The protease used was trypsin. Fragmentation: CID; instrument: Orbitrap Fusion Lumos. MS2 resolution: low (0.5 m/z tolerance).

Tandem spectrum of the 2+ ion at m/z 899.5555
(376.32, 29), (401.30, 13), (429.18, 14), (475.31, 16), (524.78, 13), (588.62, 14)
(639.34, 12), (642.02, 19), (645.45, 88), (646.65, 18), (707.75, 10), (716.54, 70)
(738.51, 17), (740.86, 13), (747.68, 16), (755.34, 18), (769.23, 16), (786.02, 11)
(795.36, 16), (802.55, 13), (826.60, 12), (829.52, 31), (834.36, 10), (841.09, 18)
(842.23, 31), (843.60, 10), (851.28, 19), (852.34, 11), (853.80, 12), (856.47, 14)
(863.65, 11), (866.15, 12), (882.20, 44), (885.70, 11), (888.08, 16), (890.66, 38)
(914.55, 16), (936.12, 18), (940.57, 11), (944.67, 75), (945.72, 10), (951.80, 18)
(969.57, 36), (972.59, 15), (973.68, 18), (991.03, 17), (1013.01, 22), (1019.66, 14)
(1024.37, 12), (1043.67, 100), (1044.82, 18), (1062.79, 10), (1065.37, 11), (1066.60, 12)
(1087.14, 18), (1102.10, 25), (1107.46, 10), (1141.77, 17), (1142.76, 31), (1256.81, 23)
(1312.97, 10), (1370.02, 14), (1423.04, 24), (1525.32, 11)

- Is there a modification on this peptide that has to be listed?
  Yes - a TMT 6/10/11-plex tag on K15.

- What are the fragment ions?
  y1: 376.32
a4: 401.30
b4: 429.18
y2: 475.31
b6-17: 639.34
y4: 645.45
y5: 716.54
b7-17: 738.51
b7: 755.34
y6: 829.52
p-18(2+): 890.66
y7: 944.67
y7 isotope: 945.72
b9: 969.57
y8: 1043.67
y8 isotope: 1044.82
y9: 1142.76
y10: 1256.81
y11: 1370.02

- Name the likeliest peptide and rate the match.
  IPAFLNVVDIAGLVK[TMT6plex]
ID confidence: firm

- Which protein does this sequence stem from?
  Obg-like ATPase 1 (OLA1, Q9NTK5), residues 84 to 98.

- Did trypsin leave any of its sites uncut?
  No missed sites.

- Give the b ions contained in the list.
  b4, b7 and b9.

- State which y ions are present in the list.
  y1, y2, y4, y5, y6, y7, y8, y9, y10 and y11.